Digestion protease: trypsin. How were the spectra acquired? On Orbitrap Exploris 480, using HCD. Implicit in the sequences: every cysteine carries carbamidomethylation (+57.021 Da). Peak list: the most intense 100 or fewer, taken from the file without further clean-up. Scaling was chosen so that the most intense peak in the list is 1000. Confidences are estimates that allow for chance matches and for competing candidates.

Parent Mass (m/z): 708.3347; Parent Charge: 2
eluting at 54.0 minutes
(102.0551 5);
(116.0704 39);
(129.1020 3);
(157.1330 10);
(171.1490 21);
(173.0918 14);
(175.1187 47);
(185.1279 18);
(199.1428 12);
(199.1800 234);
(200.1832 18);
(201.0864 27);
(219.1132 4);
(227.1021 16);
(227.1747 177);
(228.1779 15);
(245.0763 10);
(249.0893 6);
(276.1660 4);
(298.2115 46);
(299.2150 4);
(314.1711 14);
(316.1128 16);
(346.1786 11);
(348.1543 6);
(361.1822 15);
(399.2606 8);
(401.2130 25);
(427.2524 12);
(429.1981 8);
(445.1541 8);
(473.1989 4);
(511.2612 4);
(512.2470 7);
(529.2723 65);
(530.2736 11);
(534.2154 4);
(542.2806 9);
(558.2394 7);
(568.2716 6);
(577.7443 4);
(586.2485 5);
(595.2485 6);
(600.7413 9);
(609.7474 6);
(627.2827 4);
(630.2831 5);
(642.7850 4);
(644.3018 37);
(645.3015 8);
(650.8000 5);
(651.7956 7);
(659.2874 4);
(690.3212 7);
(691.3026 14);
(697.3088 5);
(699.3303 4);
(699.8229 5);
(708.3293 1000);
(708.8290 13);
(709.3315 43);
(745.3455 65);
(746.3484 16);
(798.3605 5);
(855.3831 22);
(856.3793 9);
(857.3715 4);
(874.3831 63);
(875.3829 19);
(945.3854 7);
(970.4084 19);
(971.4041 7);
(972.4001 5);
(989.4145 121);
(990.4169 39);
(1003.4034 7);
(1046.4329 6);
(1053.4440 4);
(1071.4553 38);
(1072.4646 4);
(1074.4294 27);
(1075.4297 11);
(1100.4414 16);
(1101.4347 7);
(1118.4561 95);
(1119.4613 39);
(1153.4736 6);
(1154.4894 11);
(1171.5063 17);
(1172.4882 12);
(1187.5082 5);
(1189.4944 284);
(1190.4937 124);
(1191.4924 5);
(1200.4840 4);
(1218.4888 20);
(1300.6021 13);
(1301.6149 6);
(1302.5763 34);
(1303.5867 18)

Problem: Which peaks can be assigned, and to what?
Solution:
116.0704	y1+ +P
401.2130	y3+ +RE
529.2723	y4+ +Q
644.3018	y5+ +D
745.3455	y6+ +T
874.3831	y7+ +E
989.4145	y8+ +D
1118.4561	y9+ +E
1189.4944	y10+ +A
595.2485	y10++
1302.5763	y11+ +L
651.7956	y11++
227.1747	b2+ +IL
298.2115	b3+ +A
427.2524	b4+ +E
542.2806	b5+ +D
1300.6021	b11+
650.8000	b11++
227.1021	y2-H2O+
511.2612	y4-H2O+
512.2470	y4-NH3+
1100.4414	y9-H2O+
586.2485	y10-H2O++
642.7850	y11-H2O++
199.1800	a2+
399.2606	a4+
699.3303	precursor-H2O++
699.8229	precursor-NH3++
708.3293	precursor++
157.1330	internal LA-CO
173.0918	internal AE-CO
185.1279	internal LA
201.0864	internal AE
245.0763	internal ED
314.1711	internal LAE
316.1128	internal AED
429.1981	internal LAED
445.1541	internal AEDE
102.0551	imm(E)
200.1832	a2+ isotope
228.1779	b2+ isotope
299.2150	b3+ isotope
530.2736	y4+ isotope
645.3015	y5+ isotope
708.8290	precursor++ isotope
746.3484	y6+ isotope
875.3829	y7+ isotope
990.4169	y8+ isotope
1119.4613	y9+ isotope
1190.4937	y10+ isotope
1191.4924	y10+ 2nd isotope
1301.6149	b11+ isotope
1303.5867	y11+ isotope

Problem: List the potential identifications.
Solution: ILAEDETDQREP
Posterior probability: 99%
Alternative assignments: none in contention

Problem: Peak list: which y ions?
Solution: y1, y3, y4, y5, y6, y7, y8, y9, y10 and y11.

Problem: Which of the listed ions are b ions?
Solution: b2, b3, b4, b5 and b11.

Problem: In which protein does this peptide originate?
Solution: Component of cation pump (fixS1, Q1M7U3, Rhizobium johnstonii), residues 41 to 52 (other genes whose proteins hold it: 1).